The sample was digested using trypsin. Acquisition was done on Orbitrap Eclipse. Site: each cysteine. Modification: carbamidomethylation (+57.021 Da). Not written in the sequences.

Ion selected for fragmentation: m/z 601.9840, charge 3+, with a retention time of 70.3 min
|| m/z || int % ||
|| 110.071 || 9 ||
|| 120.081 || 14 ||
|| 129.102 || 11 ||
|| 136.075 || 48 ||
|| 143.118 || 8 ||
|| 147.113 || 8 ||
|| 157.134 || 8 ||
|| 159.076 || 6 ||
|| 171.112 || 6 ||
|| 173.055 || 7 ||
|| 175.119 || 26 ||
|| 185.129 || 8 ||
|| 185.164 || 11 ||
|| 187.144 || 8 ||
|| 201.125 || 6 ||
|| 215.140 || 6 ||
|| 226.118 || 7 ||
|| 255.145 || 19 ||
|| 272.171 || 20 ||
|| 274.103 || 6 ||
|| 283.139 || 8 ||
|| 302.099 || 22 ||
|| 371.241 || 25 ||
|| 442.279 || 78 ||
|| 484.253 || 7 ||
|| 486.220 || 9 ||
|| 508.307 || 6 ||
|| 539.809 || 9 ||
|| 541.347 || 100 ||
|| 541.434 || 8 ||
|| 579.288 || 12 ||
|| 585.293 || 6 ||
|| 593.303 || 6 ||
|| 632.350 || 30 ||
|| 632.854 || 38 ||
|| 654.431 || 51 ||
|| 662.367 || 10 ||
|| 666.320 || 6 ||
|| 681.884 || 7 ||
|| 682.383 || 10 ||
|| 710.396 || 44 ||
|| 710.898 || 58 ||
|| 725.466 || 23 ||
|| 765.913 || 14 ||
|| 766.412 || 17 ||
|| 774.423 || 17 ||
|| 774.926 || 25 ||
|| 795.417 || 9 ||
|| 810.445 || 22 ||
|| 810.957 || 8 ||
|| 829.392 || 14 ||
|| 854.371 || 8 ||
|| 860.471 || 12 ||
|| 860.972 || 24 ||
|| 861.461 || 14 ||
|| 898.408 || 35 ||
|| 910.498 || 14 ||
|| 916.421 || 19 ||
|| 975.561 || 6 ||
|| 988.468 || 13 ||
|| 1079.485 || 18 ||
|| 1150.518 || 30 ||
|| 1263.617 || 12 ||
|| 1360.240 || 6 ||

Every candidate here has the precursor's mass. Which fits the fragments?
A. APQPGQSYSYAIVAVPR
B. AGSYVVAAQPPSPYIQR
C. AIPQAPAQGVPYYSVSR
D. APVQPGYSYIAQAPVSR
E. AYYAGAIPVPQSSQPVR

Candidate A.

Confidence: 0.99
Fragment assignments: 136.075 immonium Y; 143.118 internal VA-CO; 157.134 internal AI-CO; 171.112 internal VA; 175.119 y1; 185.129 internal AI; 226.118 internal PQ; 255.145 y2-NH3; 272.171 y2; 283.139 internal QPG; 371.241 y3; 442.279 y4; 541.347 y5; 579.288 b6; 654.431 y6; 666.320 b7; 725.466 y7; 829.392 b8; 898.408 b9-H2O; 916.421 b9; 975.561 y9; 1079.485 b10; 1150.518 b11; 1263.617 b12